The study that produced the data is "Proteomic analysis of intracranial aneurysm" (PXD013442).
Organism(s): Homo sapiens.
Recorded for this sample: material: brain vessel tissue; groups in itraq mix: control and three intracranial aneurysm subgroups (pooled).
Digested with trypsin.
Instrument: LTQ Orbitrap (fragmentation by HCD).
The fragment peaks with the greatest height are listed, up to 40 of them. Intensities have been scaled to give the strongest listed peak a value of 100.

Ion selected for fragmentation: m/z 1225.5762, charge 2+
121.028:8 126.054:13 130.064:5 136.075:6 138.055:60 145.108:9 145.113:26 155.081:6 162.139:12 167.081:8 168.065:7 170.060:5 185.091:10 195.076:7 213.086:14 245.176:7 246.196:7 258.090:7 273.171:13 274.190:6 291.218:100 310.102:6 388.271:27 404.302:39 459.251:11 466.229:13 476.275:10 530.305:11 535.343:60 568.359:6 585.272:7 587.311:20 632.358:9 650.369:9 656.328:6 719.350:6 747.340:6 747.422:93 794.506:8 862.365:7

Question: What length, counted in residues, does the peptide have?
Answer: The peptide has 17 residues.

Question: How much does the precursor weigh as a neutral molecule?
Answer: Result 2449.138 Da; calc: (m/z − 1.00728) × 2.

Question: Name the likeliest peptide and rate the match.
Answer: (+144.10)-QWQC(+57.02)DQEPC(+57.02)LVDPDMIK(+144.10)
Confidence: 99%

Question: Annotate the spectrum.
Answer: 291.22 -> y(1) +K(+144.10); 404.30 -> y(2) +I; 535.34 -> y(3) +M; 650.37 -> y(4) +D; 747.42 -> y(5) +P; 273.17 -> b(1) +(+144.10)-Q; 459.25 -> b(2) +W; 587.31 -> b(3) +Q; 747.34 -> b(4) +C(+57.02); 862.37 -> b(5) +D; 274.19 -> y(1)-NH3; 632.36 -> y(4)-H2O; 245.18 -> a(1); 719.35 -> a(4); 185.09 -> int DP-CO; 213.09 -> int DP; 258.09 -> int PC(+57.02); 585.27 -> int PC(+57.02)LVD

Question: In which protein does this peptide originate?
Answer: Tubulointerstitial nephritis antigen-like (TINAGL1, Q9GZM7), residues 132 to 148.

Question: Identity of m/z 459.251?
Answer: The signal at m/z 459.251 is annotated b(2): the first 2 residues (QW), charge 1+.

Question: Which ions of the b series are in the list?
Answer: b1, b2, b3, b4 and b5.

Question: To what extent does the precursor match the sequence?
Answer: The deviation from the calculated m/z of 1225.5733 is +2.4 ppm.